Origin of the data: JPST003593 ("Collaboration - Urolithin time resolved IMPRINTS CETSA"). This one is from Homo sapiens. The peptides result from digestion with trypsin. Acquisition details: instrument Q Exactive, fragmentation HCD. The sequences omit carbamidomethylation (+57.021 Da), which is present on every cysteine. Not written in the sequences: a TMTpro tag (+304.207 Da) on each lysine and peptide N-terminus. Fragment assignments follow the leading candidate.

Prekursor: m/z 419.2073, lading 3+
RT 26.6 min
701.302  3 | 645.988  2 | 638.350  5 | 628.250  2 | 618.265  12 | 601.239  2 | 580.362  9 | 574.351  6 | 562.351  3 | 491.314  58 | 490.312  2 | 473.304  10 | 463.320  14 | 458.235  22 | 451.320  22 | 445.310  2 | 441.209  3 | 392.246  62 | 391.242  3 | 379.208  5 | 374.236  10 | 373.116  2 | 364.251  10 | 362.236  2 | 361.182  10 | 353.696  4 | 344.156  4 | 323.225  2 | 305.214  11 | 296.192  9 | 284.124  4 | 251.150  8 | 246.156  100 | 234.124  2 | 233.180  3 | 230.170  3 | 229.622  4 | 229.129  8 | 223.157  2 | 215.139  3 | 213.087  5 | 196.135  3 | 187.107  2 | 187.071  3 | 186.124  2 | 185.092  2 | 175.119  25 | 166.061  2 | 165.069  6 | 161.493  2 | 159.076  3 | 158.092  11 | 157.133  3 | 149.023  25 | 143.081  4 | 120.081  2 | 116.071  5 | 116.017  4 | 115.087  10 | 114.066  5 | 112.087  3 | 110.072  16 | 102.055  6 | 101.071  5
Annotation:
ion	m/z
y1	175.119
y2	246.156
y3	361.182
y4	458.235
y4++	229.622
y5	618.265
b1	392.246
b2	491.314
b3	638.350
y1-NH3	158.092
y2-NH3	229.129
y3-NH3	344.156
y4-NH3	441.209
y5-NH3	601.239
y6-CH4SO	701.302
b2-H2O	473.304
b3-CH4SO	574.351
a1	364.251
a2	463.320
internal DA-CO	159.076
internal PD-CO	185.092
internal DA	187.071
internal PD	213.087
internal PDA	284.124
internal CPD	373.116
imm. R-NH3	112.087
intact tag	305.214
Peptide: SVM[Oxidation]CPDAR
Probability: 0.99
Mods: oxidation on M3
Calculated monoisotopic mass: 1254.6021 Da
Mass error: -1.6 ppm
Intensity explained: 67%
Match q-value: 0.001
Source protein: Progranulin (GRN, P28799)
Species: Homo sapiens
Precursor neutral mass: 1254.600 Da
Stretches of unproven order: none